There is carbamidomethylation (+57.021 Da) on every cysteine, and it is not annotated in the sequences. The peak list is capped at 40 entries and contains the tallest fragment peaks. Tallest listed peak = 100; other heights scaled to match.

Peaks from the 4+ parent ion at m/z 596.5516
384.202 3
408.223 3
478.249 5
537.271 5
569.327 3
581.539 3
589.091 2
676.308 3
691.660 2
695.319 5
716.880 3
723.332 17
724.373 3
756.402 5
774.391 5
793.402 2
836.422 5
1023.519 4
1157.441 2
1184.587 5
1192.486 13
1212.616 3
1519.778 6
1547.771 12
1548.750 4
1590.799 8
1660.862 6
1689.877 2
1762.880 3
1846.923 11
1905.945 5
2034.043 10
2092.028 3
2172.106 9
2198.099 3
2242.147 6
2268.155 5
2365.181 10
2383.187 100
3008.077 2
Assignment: SYMELLVSIALDPDTM(ox)QALEK
ID confidence: weak, 60%
Precursor neutral mass: 2382.177 Da
Interpreted peaks: {"774.391": "y14++", "836.422": "b7", "1547.771": "b14", "1212.616": "y11-CH4SO", "1519.778": "a14", "2383.187": "prec"}

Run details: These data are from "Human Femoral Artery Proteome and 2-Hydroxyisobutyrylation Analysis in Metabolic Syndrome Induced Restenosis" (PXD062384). The biological material was derived from Homo sapiens. Protease for the digest: trypsin. Analysis was carried out on timsTOF Pro. Fragment peaks have been charge-reduced to 1+ wherever their charge could be determined.